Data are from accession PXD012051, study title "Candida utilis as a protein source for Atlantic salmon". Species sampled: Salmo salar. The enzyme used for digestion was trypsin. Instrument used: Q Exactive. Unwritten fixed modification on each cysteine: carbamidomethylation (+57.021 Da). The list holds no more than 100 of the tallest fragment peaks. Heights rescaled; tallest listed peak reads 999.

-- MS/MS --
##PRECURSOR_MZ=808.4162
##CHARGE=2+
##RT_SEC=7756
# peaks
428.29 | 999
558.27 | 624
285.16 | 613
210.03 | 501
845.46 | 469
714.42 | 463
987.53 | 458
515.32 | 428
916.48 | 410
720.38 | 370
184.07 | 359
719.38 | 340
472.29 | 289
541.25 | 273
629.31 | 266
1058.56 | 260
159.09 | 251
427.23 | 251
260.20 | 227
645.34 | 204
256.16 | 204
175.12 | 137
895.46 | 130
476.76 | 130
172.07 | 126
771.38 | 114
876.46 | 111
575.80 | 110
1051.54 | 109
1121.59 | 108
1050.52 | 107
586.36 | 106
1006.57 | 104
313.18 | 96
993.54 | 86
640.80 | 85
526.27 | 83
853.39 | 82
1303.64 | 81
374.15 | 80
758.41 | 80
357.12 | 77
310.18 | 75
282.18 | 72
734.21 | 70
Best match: (+43.01)-VIGNMAAAMGAASPALK, fairly confident, 90%
Modifications: carbamylation on the N-terminus
Elemental formula: C68H118N20O21S2
Calculated mass: 1614.8222 Da
Precursor mass error: -2.7 ppm
Cleavages seen: 12 of 16
Precursor neutral mass: 1614.818 Da
Order not fixed by the main ion series: V1-I2, G10-A11, P14-A15, L16-K17
Peak identities: int. GN = 172.07, b2 = 256.16, y2 = 260.20, int. PAL = 282.18, int. IGN = 285.16, b3 = 313.18, int. GNMA = 374.15, b4 = 427.23, y4 = 428.29, y5 = 515.32, b5-NH3 = 541.25, b5 = 558.27, y6 = 586.36, b6 = 629.31, y8 = 714.42, b8 = 771.38, y9 = 845.46, y10 = 916.48, y11 = 987.53, y12 = 1058.56, y14 = 1303.64